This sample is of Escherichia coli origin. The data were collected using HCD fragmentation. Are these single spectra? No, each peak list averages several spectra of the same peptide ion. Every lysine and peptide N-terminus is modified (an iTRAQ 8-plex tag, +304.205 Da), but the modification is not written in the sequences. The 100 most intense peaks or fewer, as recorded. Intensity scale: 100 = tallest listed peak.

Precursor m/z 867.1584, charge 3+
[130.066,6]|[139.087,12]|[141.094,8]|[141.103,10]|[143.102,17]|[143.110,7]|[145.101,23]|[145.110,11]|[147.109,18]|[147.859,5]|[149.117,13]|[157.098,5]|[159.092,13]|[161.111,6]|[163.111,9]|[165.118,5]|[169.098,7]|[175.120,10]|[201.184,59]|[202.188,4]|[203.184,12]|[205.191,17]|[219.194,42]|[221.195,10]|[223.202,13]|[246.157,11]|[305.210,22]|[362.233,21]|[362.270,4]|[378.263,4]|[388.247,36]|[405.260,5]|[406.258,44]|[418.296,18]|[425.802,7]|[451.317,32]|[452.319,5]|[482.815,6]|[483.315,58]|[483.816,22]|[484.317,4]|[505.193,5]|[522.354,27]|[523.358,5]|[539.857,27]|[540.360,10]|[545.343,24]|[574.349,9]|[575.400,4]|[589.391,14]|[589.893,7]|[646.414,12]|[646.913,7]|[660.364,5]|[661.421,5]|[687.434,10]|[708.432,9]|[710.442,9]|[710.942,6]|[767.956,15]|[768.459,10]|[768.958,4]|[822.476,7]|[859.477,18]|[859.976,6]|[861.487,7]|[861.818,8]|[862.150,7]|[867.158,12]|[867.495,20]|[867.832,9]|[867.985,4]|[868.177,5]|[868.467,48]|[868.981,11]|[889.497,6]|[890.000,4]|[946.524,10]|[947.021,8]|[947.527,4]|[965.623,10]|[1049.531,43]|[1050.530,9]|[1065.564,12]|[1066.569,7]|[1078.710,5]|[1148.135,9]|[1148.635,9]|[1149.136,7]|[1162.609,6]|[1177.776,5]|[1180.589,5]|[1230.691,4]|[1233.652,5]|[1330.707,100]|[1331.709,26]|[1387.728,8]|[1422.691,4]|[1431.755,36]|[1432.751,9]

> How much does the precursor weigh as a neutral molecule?
2598.453 Da, i.e. (m/z − 1.00728) × 3.

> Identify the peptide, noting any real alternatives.
LKDLVNQDGGENWAK
Reliability: 99%

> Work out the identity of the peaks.
451.317 y(1) | 522.354 y(2) | 708.432 y(3) | 822.476 y(4) | 1065.564 y(7) | 1180.589 y(8) | 1422.691 y(10) | 418.296 b(1) | 425.802 b(2)++ | 965.623 b(3) | 483.315 b(3)++ | 1078.710 b(4) | 539.857 b(4)++ | 1177.776 b(5) | 589.391 b(5)++ | 646.414 b(6)++ | 710.442 b(7)++ | 767.956 b(8)++ | 889.497 b(11)++ | 946.524 b(12)++ | 861.487 p-NH3+++ | 867.158 p+++ | 661.421 internal KDL | 159.092 immonium W | 305.210 whole tag | 452.319 y(1) 13C | 483.816 b(3)++ 13C | 484.317 b(3)++ 13C2 | 523.358 y(2) 13C | 540.360 b(4)++ 13C | 589.893 b(5)++ 13C | 646.913 b(6)++ 13C | 710.942 b(7)++ 13C | 768.459 b(8)++ 13C | 768.958 b(8)++ 13C2 | 861.818 p-NH3+++ 13C | 862.150 p-NH3+++ 13C2 | 867.495 p+++ 13C | 867.832 p+++ 13C2 | 868.177 p+++ 13C3 | 890.000 b(11)++ 13C | 947.021 b(12)++ 13C | 947.527 b(12)++ 13C2 | 1066.569 y(7) 13C

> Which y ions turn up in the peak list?
y1, y2, y3, y4, y7, y8 and y10.

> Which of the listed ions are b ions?
b1, b2, b3, b4, b5, b6, b7, b8, b11 and b12.